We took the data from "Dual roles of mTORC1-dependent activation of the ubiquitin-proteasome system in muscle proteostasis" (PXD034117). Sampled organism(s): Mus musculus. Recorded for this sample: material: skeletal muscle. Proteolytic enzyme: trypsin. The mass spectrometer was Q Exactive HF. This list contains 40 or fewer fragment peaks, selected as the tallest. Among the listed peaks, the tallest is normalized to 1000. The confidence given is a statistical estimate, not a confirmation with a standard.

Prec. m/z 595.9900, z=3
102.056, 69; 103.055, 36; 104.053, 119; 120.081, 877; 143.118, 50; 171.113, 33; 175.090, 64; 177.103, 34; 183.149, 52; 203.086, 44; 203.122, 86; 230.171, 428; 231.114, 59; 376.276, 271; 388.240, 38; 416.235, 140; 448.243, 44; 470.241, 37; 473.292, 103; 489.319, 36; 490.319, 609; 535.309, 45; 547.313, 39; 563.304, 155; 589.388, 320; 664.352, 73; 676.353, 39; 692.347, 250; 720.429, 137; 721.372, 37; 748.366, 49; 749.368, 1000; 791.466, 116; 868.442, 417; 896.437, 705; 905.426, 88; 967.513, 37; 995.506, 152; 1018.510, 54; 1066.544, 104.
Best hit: [TMT6plex]-GEFEGFVAMVNK[TMT6plex]
Certainty: probable
Other possibilities: none in contention
Elemental formula: C76[13C]8H130N16[15N]2O22S
Calculated mass: 1784.9537 Da
Precursor error: -3.1 ppm
Explained intensity: 91%
Peak identities: 102.056: E immonium, 104.053: M immonium, 120.081: F immonium, 143.118: internal-VA-CO, 171.113: internal-VA, 175.090: internal-AM-CO, 203.086: internal-AM, 230.171: cleaved tag, 376.276: y1, 388.240: a2, 416.235: b2, 473.292: y2-NH3, 490.319: y2, 535.309: a3, 563.304: b3, 589.388: y3, 664.352: a4, 692.347: b4, 720.429: y4, 721.372: a5, 749.368: b5, 791.466: y5, 868.442: a6, 896.437: b6, 967.513: a7, 995.506: b7, 1066.544: b8